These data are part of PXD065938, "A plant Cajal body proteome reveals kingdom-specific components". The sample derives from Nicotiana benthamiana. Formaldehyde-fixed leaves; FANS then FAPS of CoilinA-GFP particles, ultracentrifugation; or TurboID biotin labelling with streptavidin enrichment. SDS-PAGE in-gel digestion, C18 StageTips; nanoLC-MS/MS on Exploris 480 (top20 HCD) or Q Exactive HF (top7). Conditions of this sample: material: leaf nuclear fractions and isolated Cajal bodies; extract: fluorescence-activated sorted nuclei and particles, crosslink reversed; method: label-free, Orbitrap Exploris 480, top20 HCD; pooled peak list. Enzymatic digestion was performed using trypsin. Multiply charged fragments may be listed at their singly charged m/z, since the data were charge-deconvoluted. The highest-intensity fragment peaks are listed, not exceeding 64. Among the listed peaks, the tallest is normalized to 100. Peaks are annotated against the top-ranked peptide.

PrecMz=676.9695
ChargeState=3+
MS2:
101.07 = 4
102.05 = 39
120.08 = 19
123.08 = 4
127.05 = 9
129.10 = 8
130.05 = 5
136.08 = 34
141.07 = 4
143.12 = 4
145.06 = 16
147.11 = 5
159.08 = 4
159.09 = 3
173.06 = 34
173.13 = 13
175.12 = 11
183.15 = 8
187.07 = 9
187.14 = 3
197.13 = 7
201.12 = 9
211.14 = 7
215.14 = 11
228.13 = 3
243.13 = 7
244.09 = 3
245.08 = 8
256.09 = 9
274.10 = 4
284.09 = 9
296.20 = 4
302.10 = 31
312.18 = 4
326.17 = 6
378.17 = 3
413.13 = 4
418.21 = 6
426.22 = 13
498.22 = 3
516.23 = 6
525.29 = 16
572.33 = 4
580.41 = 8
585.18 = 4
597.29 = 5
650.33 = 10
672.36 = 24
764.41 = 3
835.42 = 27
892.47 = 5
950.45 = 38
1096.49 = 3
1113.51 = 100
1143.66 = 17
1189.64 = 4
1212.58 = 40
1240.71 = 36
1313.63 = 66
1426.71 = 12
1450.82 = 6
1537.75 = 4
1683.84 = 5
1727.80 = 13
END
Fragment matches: 102.05 -> imm. E; 120.08 -> imm. F; 136.08 -> imm. Y; 145.06 -> a2; 159.08 -> int(GE-28); 173.06 -> b2; 173.13 -> int(TV-28); 175.12 -> y1; 187.07 -> int(GE); 187.14 -> int(IT-28); 197.13 -> int(IT-18); 201.12 -> int(TV); 215.14 -> int(IT); 243.13 -> int(EI); 244.09 -> int(GEG); 245.08 -> int(DE); 274.10 -> a3; 284.09 -> b3-18; 302.10 -> b3; 312.18 -> y2; 378.17 -> int(VYD); 418.21 -> y6^2+; 426.22 -> y3; 525.29 -> y4; 585.18 -> b6-18; 672.36 -> y5; 835.42 -> y6; 950.45 -> y7; 1113.51 -> y8; 1212.58 -> y9; 1313.63 -> y10; 1426.71 -> y11; 1537.75 -> y12-18; 1727.80 -> y14
Call: DGEGDEITVYDYFVNHR (prob. 99%)
Modifications: none; Formula: C89H125N23O32; Monoisotopic mass: 2027.8861 Da; Error: +0.3 ppm; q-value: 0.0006; Measured neutral mass: 2027.887 Da; Residues whose order the peaks leave open: D1-G2, G4-E6